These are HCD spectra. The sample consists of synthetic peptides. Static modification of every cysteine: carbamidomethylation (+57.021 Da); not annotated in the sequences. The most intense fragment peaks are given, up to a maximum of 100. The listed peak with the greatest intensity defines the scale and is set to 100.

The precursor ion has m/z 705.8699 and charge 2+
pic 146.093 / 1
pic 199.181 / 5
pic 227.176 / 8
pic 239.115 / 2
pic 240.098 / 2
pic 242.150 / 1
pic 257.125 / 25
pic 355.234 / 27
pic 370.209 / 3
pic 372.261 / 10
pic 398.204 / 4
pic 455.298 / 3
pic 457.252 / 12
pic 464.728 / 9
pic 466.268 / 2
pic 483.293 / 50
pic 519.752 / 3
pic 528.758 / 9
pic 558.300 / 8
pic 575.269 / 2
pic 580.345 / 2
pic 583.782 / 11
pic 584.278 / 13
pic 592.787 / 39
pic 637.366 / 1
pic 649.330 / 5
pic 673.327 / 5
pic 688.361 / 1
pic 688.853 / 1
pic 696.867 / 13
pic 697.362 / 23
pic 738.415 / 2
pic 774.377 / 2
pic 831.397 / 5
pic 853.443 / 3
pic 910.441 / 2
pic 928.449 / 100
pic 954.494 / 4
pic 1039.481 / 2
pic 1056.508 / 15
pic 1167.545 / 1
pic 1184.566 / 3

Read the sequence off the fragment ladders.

Precursor m/z 705.8699 at 2+ works out to 1409.725 Da neutral mass.

y ions: C-terminus first, starting mass water plus a proton (19.018):
y? 457.252: +438.234 = residues left unassigned
y? 558.300: +101.048 = T
y? 673.327: +115.027 = D
y? 774.377: +101.050 = T
y? 831.397: +57.020 = G
y? 928.449: +97.052 = P
y? 1056.508: +128.059 = Q
y? 1184.566: +128.058 = Q
Whole peptide (MH+) minus the last y ion: 226.17 = maybe L/I + L/I

b ladder (N-terminus first), start = proton (1.007):
b2 227.176: +226.169 = maybe L/I + L/I
b3 355.234: +128.058 = Q
b4 483.293: +128.059 = Q
b5 580.345: +97.052 = P
b6 637.366: +57.021 = G
b7 738.415: +101.049 = T
b8 853.443: +115.028 = D
b9 954.494: +101.051 = T
End of the b ladder to MH+ - H2O: 438.23 = residues left unassigned

Sequence with mass gaps: [226.169]QQPGTDT[438.234].

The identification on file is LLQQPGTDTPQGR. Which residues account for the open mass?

226.169: LL, 226.168 by calculation
438.234: PQGR, 438.234 by calculation
Total: 1409.726 Da calculated, 1409.725 Da from the precursor.

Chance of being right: 0.99
Fragment ions: a2 (199.181); b2 (227.176); internal-LQ (242.150); internal-QQ (257.125); b3 (355.234); internal-LQQ (370.209); a4 (455.298); y4 (457.252); y9^2 (464.728); b4-NH3 (466.268); b4 (483.293); y10-H2O^2 (519.752); y10^2 (528.758); y5 (558.300); b5 (580.345); y11-H2O^2 (583.782); y11-NH3^2 (584.278); y11^2 (592.787); b6 (637.366); y12^2 (649.330); y6 (673.327); precursor-H2O^2 (696.867); precursor-NH3^2 (697.362); b7 (738.415); y7 (774.377); y8 (831.397); b8 (853.443); y9-H2O (910.441); y9 (928.449); b9 (954.494); y10-NH3 (1039.481); y10 (1056.508); y11-NH3 (1167.545); y11 (1184.566)